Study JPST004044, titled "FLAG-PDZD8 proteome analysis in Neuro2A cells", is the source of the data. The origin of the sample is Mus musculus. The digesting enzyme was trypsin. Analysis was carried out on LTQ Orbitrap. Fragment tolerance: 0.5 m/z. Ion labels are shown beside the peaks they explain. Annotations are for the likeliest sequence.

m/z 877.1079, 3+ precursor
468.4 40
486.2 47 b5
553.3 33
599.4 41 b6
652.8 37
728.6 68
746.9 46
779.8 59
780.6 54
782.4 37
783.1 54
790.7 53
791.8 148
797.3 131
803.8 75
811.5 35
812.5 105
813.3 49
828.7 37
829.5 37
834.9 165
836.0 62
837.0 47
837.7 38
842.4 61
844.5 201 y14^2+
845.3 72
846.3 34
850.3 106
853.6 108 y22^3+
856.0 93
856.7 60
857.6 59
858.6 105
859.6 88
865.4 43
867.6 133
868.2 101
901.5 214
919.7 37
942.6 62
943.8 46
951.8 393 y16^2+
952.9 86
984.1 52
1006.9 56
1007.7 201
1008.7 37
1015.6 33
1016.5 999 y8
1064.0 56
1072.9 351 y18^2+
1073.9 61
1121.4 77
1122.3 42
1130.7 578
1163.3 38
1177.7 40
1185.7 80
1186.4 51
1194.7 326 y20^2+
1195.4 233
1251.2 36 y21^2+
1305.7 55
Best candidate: AGIEDIETLENLSLDQHSKKM[Oxidation]NK (prob. 90%)
Elemental formula: C110H185N31O41S | Error: -1.8 ppm | Matched intensity: 36% | Precursor neutral mass: 2628.302 Da